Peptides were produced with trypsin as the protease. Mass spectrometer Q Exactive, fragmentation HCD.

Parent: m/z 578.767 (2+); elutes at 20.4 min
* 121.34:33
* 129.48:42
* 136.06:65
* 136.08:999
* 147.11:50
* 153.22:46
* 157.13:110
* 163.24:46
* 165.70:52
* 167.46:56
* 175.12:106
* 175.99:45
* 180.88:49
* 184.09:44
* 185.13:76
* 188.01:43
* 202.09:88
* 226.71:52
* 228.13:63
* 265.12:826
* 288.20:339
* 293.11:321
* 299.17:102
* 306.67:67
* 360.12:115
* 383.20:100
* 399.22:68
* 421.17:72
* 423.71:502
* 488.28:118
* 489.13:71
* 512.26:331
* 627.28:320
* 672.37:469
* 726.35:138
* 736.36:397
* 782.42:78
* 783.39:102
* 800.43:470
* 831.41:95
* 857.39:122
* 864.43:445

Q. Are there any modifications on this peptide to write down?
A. Reportable modification: yes; oxidation on M5.

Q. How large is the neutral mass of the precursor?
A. It comes to 1155.519 Da, via (m/z − 1.00728) × 2.

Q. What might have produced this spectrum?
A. YEQTM[+15.9949]AELR [0.95]

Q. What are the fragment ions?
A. 136.08 [imm Y]; 175.12 [y(1)]; 265.12 [a(2)]; 288.20 [y(2)]; 293.11 [b(2)]; 421.17 [b(3)]; 423.71 [y(7)-H2O 2+]; 488.28 [y(4)]; 672.37 [y(6)-CH4SO]; 736.36 [y(6)]; 800.43 [y(7)-CH4SO]; 864.43 [y(7)]
Likely also present: ALNMVDAHER, 2+, precursor 578.28. Ions: 185.13 [b(2)]; 299.17 [b(3)]; 512.26 [y(4)]; 627.28 [y(5)]; 726.35 [y(6)]; 857.39 [y(7)]